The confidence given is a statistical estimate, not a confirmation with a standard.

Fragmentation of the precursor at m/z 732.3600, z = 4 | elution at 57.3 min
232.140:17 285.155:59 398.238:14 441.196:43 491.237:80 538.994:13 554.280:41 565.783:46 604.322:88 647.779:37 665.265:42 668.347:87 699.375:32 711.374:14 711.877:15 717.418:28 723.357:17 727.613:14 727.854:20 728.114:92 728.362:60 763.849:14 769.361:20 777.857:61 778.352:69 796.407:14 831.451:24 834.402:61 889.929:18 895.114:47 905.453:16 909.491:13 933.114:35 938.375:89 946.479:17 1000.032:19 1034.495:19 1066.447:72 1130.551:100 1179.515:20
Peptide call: KDTEQYEREDFLIKPSDNLIVC[Carbamidomethyl]GR with an M+1 precursor (fairly high, 90%)
Mods: carbamidomethylation on C22; Calculated monoisotopic mass: 2924.4338 Da; Cleavages seen: 12 of 23; Protein's organism: Homo sapiens; Observed mass: 2925.411 Da (M+1 peak)
Ions assigned:
232.140  y2
491.237  y4
604.322  y5
717.418  y6
831.451  y7
946.479  y8
1130.551  y10
565.783  y10^2+
933.114  y23^3+
1179.515  b9
647.779  b10^2+
777.857  b12^2+
834.402  b13^2+
889.929  b14-NH3^2+
727.613  parent-H2O^4+
727.854  parent-NH3^4+
778.352  b12^2+ isotope

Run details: The sample comes from Homo sapiens. The sample: material: exosomes (extracellular vesicles) from AML blasts; clinical group: acute myeloid leukemia; method: LC-MS/MS, Q Exactive. Frag. method: HCD.